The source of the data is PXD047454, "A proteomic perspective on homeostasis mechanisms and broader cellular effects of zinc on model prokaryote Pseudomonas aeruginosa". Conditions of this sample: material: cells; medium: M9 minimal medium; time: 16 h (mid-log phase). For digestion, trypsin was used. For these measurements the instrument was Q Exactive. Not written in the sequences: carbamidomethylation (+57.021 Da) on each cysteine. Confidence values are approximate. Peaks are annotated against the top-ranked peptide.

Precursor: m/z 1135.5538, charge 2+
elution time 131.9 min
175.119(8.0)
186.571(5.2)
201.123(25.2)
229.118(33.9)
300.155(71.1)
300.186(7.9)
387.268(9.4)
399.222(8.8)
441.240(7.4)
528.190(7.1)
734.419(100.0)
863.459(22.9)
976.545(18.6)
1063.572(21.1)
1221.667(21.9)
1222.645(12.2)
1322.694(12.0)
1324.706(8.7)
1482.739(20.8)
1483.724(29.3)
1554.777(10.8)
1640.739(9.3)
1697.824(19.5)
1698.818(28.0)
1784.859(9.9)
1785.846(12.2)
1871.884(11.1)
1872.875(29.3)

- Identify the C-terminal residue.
  R, arginine.

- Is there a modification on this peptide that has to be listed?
  No, none to report.

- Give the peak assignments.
  175.119: y1
201.123: a2
229.118: b2
300.155: b3
387.268: y3
399.222: b4
734.419: y6
863.459: y7
976.545: y8
1063.572: y9
1221.667: y11
1322.694: y12
1482.739: y13
1697.824: y16
1698.818: y16 13C
1784.859: y17
1871.884: y18

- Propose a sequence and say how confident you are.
  DLAVSSGSACTSASLEPSYVLR
Estimated probability: 0.99
Runners-up: none

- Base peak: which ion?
  The m/z 734.419 peak is y6, meaning the last 6 residues (PSYVLR), charge 1+.

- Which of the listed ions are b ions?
  b2, b3 and b4.

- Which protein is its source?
  Cysteine desulfurase IscS (iscS, Q9HXI8), residues 319 to 340.